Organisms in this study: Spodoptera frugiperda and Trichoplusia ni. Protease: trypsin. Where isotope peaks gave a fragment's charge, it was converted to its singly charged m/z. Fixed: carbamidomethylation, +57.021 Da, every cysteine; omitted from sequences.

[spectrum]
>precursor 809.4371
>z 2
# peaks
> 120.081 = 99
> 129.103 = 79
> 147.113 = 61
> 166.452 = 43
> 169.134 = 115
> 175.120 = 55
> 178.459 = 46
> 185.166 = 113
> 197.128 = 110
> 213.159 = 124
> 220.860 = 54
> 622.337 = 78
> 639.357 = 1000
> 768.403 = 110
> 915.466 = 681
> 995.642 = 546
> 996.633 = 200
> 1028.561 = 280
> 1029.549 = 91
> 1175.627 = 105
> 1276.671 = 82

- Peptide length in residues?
  15 amino acid residues.

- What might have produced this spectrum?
  VLETFLFEPPVGGGR
ID confidence: high

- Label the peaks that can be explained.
  imm(F) at 120.081 | int PV-28 at 169.134 | y1 at 175.120 | a2 at 185.166 | int PV at 197.128 | b2 at 213.159 | y7-17 at 622.337 | y7 at 639.357 | y8 at 768.403 | y9 at 915.466 | y10 at 1028.561 | y11 at 1175.627 | y12 at 1276.671

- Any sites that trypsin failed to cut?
  Missed sites: 0.

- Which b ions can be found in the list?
  b2.

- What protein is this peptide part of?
  Protein MON2 homolog (LOC118280684, A0A9R0DYX7, Spodoptera frugiperda), residues 1431 to 1445; the same sequence is also encoded elsewhere (other genes: 1).